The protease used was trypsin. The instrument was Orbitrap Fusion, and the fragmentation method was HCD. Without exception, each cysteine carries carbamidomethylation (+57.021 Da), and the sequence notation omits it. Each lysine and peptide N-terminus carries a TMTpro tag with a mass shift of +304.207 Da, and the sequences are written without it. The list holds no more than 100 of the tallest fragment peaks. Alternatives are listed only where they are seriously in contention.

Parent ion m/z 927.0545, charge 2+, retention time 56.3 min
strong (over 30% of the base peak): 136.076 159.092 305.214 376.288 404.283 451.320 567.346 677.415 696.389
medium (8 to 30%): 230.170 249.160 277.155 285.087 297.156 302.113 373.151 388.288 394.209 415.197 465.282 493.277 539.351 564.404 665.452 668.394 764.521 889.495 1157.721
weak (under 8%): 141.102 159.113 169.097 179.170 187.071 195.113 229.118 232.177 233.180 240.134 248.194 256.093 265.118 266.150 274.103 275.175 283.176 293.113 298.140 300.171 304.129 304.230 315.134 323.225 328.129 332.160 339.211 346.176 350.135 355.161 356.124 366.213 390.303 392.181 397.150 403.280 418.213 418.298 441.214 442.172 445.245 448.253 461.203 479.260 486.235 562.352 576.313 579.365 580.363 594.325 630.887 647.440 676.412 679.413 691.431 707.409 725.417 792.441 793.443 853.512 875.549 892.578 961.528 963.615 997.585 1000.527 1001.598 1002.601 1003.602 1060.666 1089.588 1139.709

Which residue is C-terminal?
K, that is, lysine.

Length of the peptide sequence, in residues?
11 residues long.

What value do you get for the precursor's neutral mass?
It comes to 1852.094 Da, via (m/z − 1.00728) × 2.

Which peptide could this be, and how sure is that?
VYEPPAQVTLK 99%

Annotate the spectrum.
136.08: imm(Y) | 141.10: int PA-CO | 169.10: int PA | 195.11: int PP | 265.12: int YE-CO | 266.15: int PPA | 293.11: int YE | 297.16: int PAQ | 305.21: intact tag | 376.29: a1 | 394.21: int PPAQ | 404.28: b1 | 451.32: y1 | 493.28: int PPAQV | 539.35: a2 | 564.40: y2 | 567.35: b2 | 579.37: y8 2+ | 594.33: int PPAQVT | 647.44: y3-H2O | 665.45: y3 | 668.39: a3 | 696.39: b3 | 725.42: y10 2+ | 764.52: y4 | 793.44: b4 | 875.55: y5-NH3 | 892.58: y5 | 961.53: b6 | 963.62: y6 | 1060.67: y7 | 1089.59: b7 | 1139.71: y8-H2O | 1157.72: y8

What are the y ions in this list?
y1, y2, y3, y4, y5, y6, y7, y8 and y10.

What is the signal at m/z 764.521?
m/z 764.521 is identified as y4, representing the last 4 residues (VTLK), charge 1+.

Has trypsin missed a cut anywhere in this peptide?
There are none.